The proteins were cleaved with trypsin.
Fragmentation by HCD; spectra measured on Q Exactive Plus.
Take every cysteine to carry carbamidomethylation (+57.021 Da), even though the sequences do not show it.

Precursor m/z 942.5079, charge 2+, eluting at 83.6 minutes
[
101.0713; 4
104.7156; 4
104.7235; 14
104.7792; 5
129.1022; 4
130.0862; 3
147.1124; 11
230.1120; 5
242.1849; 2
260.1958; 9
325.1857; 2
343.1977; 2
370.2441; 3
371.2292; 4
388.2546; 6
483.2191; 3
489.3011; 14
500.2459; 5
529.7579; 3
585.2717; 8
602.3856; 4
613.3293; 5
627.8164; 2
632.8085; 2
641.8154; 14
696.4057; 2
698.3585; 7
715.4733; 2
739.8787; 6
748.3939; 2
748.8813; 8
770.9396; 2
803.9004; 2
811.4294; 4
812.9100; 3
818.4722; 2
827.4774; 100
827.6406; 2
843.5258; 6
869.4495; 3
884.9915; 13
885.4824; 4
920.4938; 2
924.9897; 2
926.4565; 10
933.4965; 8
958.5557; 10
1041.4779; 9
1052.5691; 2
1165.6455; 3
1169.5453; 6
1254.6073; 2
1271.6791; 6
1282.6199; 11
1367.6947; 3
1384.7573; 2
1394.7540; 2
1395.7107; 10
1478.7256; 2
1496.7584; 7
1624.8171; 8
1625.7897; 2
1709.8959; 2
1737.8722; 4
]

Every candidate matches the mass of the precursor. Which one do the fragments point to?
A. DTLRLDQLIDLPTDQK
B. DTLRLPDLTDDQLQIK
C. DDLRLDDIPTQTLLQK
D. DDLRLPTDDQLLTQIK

It's D: DDLRLPTDDQLLTQIK.

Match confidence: very strong
Marked peaks: 101.0713 -> imm Q, 129.1022 -> y1-H2O, 130.0862 -> y1-NH3, 147.1124 -> y1, 230.1120 -> internal TQ, 242.1849 -> y2-H2O, 260.1958 -> y2, 325.1857 -> internal LTQ-H2O, 343.1977 -> internal LTQ, 370.2441 -> y3-H2O, 371.2292 -> y3-NH3, 388.2546 -> y3, 483.2191 -> b4-NH3, 489.3011 -> y4, 500.2459 -> b4, 585.2717 -> b10^2+, 602.3856 -> y5, 613.3293 -> b5, 632.8085 -> b11-H2O^2+, 641.8154 -> b11^2+, 698.3585 -> b12^2+, 715.4733 -> y6, 739.8787 -> b13-H2O^2+, 748.8813 -> b13^2+, 770.9396 -> y13^2+, 803.9004 -> b14-H2O^2+, 811.4294 -> b7, 812.9100 -> b14^2+, 818.4722 -> y14-H2O^2+, 827.4774 -> y14^2+, 843.5258 -> y7, 869.4495 -> b15^2+, 884.9915 -> y15^2+, 926.4565 -> b8, 933.4965 -> parent-H2O^2+, 958.5557 -> y8, 1041.4779 -> b9, 1169.5453 -> b10, 1271.6791 -> y11, 1282.6199 -> b11, 1384.7573 -> y12, 1395.7107 -> b12, 1496.7584 -> b13, 1624.8171 -> b14